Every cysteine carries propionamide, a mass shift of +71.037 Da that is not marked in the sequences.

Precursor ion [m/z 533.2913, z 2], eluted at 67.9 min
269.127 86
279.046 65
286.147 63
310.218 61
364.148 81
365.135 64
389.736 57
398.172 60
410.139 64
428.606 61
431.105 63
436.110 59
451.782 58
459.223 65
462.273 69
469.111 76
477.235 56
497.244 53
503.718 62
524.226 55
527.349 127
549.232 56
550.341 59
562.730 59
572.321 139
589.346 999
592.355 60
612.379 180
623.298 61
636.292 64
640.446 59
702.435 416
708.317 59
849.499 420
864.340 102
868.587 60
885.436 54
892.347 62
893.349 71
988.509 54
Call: SEFIPAVFR
How sure: 65%
Precursor neutral mass: 1064.568 Da
Annotated peaks:
| m/z | ion |
|---|---|
| 589.346 | y5 |
| 849.499 | y7 |
| 702.435 | y6 |
| 572.321 | y5-NH3 |
| 364.148 | b3 |
| 459.223 | b4-H2O |
| 477.235 | b4 |

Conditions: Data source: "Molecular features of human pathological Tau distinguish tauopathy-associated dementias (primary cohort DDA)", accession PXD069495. The sample analysed here came from Homo sapiens. Proteins were cut into peptides with trypsin. Instrument | timsTOF Pro.